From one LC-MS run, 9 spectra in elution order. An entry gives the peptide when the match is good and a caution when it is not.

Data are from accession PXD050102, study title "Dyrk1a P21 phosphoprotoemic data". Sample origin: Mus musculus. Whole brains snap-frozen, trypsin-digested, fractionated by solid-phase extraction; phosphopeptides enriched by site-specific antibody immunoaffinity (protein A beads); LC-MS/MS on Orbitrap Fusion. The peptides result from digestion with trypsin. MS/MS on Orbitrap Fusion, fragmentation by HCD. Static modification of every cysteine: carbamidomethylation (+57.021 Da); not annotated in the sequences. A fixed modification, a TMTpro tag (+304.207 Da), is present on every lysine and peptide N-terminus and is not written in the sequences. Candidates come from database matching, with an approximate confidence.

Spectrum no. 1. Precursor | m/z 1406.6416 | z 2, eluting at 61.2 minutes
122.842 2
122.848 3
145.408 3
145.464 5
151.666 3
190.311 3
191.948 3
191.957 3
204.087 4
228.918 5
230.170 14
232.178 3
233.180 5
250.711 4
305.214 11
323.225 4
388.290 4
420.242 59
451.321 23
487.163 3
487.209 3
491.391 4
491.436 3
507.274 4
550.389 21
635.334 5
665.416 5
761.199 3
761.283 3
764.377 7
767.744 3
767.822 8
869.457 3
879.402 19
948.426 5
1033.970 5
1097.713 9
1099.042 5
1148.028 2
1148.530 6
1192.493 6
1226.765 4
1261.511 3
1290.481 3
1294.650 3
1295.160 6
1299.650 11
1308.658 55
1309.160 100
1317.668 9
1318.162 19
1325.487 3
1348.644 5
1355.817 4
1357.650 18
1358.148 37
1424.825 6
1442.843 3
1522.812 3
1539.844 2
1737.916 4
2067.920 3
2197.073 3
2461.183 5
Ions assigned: [(305.214, "intact tag"), (420.242, "b1"), (451.321, "y1"), (550.389, "y2"), (665.416, "y3"), (948.426, "b6-98"), (1097.713, "y4"), (1148.028, "y14-98(2+)"), (1148.530, "y14-98(2+) iso1"), (1192.493, "b8-98"), (1226.765, "y5"), (1290.481, "b8"), (1355.817, "y6"), (1357.650, "prec-98(2+)"), (1358.148, "prec-98(2+) iso1"), (1424.825, "y7-98"), (1522.812, "y7"), (1539.844, "y8-98")]
Hits: {"N(+0.98)S(+79.97)QEDSEDS(+79.97)EEKDVK": "very likely, 90%"}

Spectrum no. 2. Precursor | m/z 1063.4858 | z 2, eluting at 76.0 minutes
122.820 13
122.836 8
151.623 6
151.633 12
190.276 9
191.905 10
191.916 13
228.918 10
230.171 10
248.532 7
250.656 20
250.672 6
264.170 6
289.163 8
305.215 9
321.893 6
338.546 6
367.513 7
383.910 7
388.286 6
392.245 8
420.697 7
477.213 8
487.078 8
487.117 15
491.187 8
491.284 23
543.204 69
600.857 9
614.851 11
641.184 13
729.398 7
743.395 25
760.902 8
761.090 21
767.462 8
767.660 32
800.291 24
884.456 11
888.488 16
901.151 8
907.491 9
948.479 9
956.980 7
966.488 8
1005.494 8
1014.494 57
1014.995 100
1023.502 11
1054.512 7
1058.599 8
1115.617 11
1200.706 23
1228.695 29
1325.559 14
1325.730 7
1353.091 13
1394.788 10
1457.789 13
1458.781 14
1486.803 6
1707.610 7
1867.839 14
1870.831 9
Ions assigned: [(305.215, "intact tag"), (392.245, "b1"), (543.204, "y6-98"), (614.851, "b10(2+)"), (641.184, "y6"), (743.395, "b12(2+)"), (800.291, "y8-98"), (888.488, "b6"), (1014.494, "prec-98(2+)"), (1014.995, "prec-98(2+) iso1"), (1058.599, "b8"), (1115.617, "b9"), (1200.706, "a10"), (1228.695, "b10")]
Hits: {"SAGRPDAVGLPCPGGS(+79.97)ED": "very likely, 85%", "another sequence or form": "long shot, 15%"}

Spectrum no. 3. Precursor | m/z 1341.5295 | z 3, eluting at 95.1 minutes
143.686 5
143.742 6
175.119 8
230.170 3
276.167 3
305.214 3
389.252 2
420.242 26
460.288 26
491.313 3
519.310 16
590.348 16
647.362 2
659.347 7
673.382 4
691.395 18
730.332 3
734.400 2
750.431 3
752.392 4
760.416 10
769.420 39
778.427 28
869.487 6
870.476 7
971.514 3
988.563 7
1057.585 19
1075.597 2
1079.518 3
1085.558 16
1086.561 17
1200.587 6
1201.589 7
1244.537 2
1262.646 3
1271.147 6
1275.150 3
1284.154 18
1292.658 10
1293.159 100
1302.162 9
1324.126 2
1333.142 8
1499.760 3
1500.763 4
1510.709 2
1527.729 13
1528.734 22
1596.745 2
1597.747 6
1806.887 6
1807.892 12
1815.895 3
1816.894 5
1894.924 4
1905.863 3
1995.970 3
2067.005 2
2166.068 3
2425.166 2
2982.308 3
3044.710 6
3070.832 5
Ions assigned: [(175.119, "y1"), (276.167, "y2"), (305.214, "intact tag"), (659.347, "y7"), (730.332, "b10(2+)"), (869.487, "y9"), (1079.518, "b7")]
Hits: {"SQSELDDQHDYDS(+79.97)VAS(+79.97)DEDT(+79.97)DQEPLPSAGATR": "long shot, 25%", "SQSELDDQHDY(+79.97)DSVAS(+79.97)DEDT(+79.97)DQEPLPSAGATR": "long shot, 10%", "SQSELDDQHDY(+79.97)DS(+79.97)VASDEDT(+79.97)DQEPLPSAGATR": "long shot, 10%", "SQSELDDQHDY(+79.97)DS(+79.97)VAS(+79.97)DEDTDQEPLPSAGATR": "long shot, 5%", "another sequence or form": "toss-up, 50%"}
The fragments leave the site open.

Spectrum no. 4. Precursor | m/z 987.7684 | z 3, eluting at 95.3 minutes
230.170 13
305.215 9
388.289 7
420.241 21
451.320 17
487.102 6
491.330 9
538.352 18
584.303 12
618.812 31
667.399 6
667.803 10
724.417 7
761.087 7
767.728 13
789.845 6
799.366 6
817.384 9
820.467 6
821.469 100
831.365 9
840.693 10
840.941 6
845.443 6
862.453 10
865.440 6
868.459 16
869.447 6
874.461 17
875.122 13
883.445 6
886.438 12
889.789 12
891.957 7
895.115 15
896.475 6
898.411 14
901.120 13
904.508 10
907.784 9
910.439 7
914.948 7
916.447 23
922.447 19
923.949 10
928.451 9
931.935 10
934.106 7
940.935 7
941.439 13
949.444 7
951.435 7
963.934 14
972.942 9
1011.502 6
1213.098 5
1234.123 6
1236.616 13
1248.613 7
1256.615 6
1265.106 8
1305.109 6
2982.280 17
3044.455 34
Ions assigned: [(305.215, "intact tag"), (420.241, "b1"), (451.320, "y1"), (538.352, "y2"), (584.303, "b7(2+)"), (618.812, "b8-98(2+)"), (667.399, "y3"), (667.803, "b8(2+)"), (724.417, "y4"), (789.845, "b10(2+)"), (821.469, "y5"), (831.365, "b11-98(2+)"), (898.411, "b5"), (904.508, "y6-98"), (1011.502, "b6"), (1236.616, "b8-98")]
Hits: {"DYGEELRS(+79.97)PM(+15.99)T(+79.97)SLT(+79.97)PGESK": "very likely, 85%", "DYGEELRS(+79.97)PM(+15.99)TS(+79.97)LT(+79.97)PGESK": "long shot, 5%", "DYGEELRS(+79.97)PM(+15.99)T(+79.97)S(+79.97)LTPGESK": "long shot, 5%"}
The fragments leave the site open.

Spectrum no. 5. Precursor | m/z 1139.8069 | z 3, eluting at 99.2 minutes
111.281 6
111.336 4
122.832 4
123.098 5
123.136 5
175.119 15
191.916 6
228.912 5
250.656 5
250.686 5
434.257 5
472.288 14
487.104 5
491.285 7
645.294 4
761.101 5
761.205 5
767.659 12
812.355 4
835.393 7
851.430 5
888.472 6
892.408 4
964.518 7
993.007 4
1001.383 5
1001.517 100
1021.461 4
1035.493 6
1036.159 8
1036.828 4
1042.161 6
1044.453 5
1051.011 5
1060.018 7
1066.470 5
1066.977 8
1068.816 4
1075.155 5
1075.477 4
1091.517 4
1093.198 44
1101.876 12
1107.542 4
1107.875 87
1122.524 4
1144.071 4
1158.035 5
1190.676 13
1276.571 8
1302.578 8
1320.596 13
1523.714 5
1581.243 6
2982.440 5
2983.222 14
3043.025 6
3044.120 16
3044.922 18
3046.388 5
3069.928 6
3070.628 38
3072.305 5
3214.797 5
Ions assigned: no assignments
Hits: no peptide assigned

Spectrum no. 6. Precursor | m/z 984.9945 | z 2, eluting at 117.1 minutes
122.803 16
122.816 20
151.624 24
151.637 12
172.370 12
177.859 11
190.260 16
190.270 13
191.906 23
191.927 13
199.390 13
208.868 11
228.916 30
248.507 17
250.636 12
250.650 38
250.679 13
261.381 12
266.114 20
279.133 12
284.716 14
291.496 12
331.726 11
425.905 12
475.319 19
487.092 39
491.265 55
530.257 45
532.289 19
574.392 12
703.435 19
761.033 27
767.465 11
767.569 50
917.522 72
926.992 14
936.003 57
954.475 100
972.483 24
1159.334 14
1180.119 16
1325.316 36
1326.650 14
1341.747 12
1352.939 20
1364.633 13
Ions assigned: [(475.319, "b2"), (530.257, "y4"), (574.392, "b3"), (703.435, "b4"), (917.522, "b6"), (936.003, "prec-98(2+)"), (954.475, "y8-98"), (1341.747, "b10-98")]
Hits: {"GIVEVDPMLT(+79.97)PEER": "likely, 65%", "another sequence or form": "long shot, 35%"}

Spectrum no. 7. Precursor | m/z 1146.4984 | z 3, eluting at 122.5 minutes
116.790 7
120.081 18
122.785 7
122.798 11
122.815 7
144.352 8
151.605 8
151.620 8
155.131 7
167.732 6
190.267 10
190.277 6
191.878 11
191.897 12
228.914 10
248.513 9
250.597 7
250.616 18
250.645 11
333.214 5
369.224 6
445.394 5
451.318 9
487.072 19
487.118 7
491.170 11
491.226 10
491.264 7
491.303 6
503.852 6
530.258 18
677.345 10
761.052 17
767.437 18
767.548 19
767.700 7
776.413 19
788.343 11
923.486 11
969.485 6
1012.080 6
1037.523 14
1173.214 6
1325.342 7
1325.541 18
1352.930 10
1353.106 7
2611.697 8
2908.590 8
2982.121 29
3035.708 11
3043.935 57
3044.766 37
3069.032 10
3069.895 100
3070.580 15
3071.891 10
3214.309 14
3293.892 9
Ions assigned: [(120.081, "F immonium"), (530.258, "y4"), (677.345, "b3"), (776.413, "b4"), (788.343, "y6"), (923.486, "b5"), (1037.523, "b7")]
Hits: {"QDEVFGGFVTEPQEES(+79.97)EEEVEEPEER": "toss-up, 40%", "QDEVFGGFVT(+79.97)EPQEESEEEVEEPEER": "long shot, 20%", "another sequence or form": "toss-up, 40%"}
The fragments leave the site open.

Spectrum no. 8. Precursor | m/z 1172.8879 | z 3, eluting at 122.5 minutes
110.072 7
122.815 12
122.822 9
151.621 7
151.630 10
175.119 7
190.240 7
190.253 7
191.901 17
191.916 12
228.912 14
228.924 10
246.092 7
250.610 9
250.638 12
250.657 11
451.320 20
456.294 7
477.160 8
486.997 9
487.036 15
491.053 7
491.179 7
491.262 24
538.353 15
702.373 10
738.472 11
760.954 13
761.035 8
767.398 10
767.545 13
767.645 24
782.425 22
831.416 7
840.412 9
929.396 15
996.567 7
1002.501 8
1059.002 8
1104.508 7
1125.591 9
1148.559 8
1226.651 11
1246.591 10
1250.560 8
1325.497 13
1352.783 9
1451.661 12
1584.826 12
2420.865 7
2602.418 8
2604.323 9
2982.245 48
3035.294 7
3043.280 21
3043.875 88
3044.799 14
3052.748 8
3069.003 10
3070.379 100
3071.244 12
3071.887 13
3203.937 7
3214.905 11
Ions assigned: [(451.320, "y1"), (538.353, "y2"), (702.373, "b5-98"), (782.425, "y4"), (831.416, "b6-98"), (929.396, "b6"), (996.567, "y6"), (1104.508, "b9-98"), (1125.591, "y7"), (1148.559, "y18-18(2+)"), (1226.651, "y8"), (1246.591, "b11-98"), (1584.826, "y11")]
Hits: {"GAES(+79.97)AESADAAIMNNDPNFTETIDESK selected as M+1": "likely, 70%", "GAES(+79.97)AESADAAIMN(+0.98)NDPNFTETIDESK": "long shot, 10%", "GAES(+79.97)AESADAAIMNN(+0.98)DPNFTETIDESK": "long shot, 10%", "another sequence or form": "long shot, 10%"}
The extra dalton could be deamidation or an isotope peak.

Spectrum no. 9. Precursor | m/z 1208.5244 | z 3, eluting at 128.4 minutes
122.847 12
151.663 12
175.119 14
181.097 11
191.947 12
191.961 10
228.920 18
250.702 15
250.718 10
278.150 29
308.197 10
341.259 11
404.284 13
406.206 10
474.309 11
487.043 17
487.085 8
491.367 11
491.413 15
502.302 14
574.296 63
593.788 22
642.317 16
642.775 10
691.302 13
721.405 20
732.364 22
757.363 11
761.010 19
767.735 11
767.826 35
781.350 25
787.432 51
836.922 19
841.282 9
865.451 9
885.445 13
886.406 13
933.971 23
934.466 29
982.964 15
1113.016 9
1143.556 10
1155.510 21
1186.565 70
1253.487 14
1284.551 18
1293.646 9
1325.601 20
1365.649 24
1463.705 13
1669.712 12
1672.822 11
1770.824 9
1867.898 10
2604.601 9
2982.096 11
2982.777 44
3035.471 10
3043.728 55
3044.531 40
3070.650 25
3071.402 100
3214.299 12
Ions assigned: [(175.119, "y1"), (308.197, "internal-PPL"), (406.206, "y4"), (502.302, "internal-PPPPL"), (574.296, "y6"), (593.788, "b9-98(2+)"), (642.317, "b10-98(2+)"), (642.775, "b9(2+)"), (691.302, "b10(2+)"), (721.405, "b4"), (757.363, "y9-98"), (781.350, "b12-98(2+)"), (836.922, "y18-98(2+)"), (865.451, "b6"), (885.445, "y19-98(2+)"), (886.406, "y10-98"), (933.971, "y20-98(2+)"), (934.466, "y20-98(2+) iso1"), (982.964, "y20(2+)"), (1155.510, "y13-98"), (1186.565, "b9-98"), (1253.487, "y13"), (1284.551, "b9"), (1365.649, "y15-98"), (1672.822, "y18-98"), (1770.824, "y18")]
Hits: {"TSLDSGHS(+79.97)DPPT(+79.97)PPPPLPLPGDEGGS(+79.97)PASGSR": "likely, 65%", "TSLDS(+79.97)GHSDPPT(+79.97)PPPPLPLPGDEGGS(+79.97)PASGSR": "long shot, 25%"}
The fragments leave the site open.